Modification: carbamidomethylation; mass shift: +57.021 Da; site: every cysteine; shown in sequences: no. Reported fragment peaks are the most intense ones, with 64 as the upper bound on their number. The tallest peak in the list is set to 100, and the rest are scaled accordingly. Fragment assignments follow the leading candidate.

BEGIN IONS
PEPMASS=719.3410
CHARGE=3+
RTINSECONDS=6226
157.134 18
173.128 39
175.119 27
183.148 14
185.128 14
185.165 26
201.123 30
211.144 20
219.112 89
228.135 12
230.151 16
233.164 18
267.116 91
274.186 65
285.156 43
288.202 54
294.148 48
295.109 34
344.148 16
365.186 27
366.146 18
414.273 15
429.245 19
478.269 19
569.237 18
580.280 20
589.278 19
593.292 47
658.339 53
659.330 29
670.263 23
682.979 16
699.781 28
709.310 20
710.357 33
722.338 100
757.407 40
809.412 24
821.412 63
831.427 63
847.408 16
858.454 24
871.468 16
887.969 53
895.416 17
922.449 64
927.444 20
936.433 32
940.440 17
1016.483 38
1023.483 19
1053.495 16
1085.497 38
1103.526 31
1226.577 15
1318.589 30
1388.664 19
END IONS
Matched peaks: {"y2 +M[+15.9949]K": 294.15, "y3 +A": 365.19, "y4 +L": 478.27, "y5 +D": 593.29, "y6 +E": 722.34, "y7 +V": 821.41, "y8 +T": 922.45, "y9 +M": 1053.50, "b2 +YM": 295.11, "b3 +A": 366.15, "b9": 1016.48, "b10 +S": 1103.53, "y2-CH4SO": 230.15, "y4-CH4SO": 414.27, "y6-CH4SO": 658.34, "y7-CH4SO": 757.41, "y8-CH4SO": 858.45, "b8-H2O": 927.44, "b10-H2O": 1085.50, "a2": 267.12, "int(VED)": 344.15}
Sequence: YMALLHDTASMTVEDLAM[+15.9949]K
Certainty: 99%
Modifications: oxidation on M18
Chemical formula: C92H150N22O31S3
Monoisotopic mass: 2154.9999 Da
Mass error: +0.6 ppm
Matched intensity: 45%
Cleavages seen: 11 of 18
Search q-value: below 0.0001
Taxon: Bacillus atrophaeus
Precursor neutral mass: 2155.001 Da
Residues the ladder does not order: Y1-M2, L4-A9, M18-K19

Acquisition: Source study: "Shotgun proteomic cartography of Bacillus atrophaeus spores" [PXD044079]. The origin of the sample is Bacillus atrophaeus ATCC 9372. Sample details: strain: ATCC 9372; material: spores; extract: SDS-PAGE single band, trypsin digest. Protein digestion was performed with trypsin. MS/MS acquired on Q Exactive HF.